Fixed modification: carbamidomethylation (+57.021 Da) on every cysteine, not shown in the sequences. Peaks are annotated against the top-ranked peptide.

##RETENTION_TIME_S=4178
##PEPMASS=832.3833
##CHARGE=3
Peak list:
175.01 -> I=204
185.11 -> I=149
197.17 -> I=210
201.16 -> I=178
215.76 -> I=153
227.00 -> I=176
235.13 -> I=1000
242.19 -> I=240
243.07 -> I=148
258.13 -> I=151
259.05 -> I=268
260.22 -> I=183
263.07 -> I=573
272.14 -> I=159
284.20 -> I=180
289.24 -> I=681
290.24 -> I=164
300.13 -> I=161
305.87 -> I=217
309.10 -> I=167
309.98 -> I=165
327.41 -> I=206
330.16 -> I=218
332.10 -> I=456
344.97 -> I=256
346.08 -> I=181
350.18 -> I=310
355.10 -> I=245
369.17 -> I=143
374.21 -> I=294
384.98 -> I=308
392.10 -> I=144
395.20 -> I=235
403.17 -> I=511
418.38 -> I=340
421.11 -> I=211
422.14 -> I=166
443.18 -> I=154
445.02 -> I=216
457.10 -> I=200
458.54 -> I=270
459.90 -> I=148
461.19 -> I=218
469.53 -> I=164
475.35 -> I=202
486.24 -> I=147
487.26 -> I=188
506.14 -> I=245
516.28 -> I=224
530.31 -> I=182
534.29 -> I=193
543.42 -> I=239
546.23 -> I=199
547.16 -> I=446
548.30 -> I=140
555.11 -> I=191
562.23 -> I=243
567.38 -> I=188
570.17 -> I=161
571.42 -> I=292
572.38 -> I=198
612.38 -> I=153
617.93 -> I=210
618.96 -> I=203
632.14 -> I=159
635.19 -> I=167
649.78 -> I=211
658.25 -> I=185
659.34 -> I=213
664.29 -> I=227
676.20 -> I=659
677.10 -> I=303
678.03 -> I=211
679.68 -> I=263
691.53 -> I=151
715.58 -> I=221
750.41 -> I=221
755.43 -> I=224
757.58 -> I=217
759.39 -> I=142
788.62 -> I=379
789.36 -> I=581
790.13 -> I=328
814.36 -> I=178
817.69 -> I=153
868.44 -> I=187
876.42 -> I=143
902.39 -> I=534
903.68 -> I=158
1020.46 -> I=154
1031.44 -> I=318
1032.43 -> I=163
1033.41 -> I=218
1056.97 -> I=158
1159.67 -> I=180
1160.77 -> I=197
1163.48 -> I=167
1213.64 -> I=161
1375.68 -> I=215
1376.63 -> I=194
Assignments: 175.01 -> y1; 289.24 -> y2; 418.38 -> y3; 547.16 -> y4; 676.20 -> y5; 789.36 -> y6; 902.39 -> y7; 1031.44 -> y8; 1159.67 -> y9; 1375.68 -> y11; 263.07 -> b2; 350.18 -> b3; 421.11 -> b4; 534.29 -> b5; 750.41 -> b7; 272.14 -> y2-NH3; 658.25 -> y5-H2O; 403.17 -> b4-H2O; 788.62 -> b14-H2O++; 235.13 -> a2; 332.10 -> b3-H2O or b6++; 516.28 -> b5-H2O or y8++; 548.30 -> y4 M+1; 677.10 -> y5 M+1; 1032.43 -> y8 M+1; 1376.63 -> y11 M+1
Peptide matches:
* DFSALESQLQ(deam)DTQELLQ(deam)EENR	0.35
* DFSALESQLQDTQ(deam)ELLQ(deam)EENR	0.30
* DFSALESQ(deam)LQDTQELLQ(deam)EENR	0.20
Source protein: Myosin-9 (MYH9, P35579); Taxon: Homo sapiens

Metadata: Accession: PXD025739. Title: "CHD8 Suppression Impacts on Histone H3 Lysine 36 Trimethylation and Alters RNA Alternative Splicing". The sample is from Homo sapiens. Experimental condition: strain: iPSC-derived neural progenitor line GM8330-8; material: nuclear fraction; treatment: CHD8 immunoprecipitation (antibody NB100-60418, C-terminal); extract: co-immunoprecipitate, in-gel trypsin digest. The digest was prepared with trypsin. Mass spectrometer: Orbitrap Fusion. Fragmentation method: HCD. Fragment masses are of low resolution, good to about 0.5 m/z.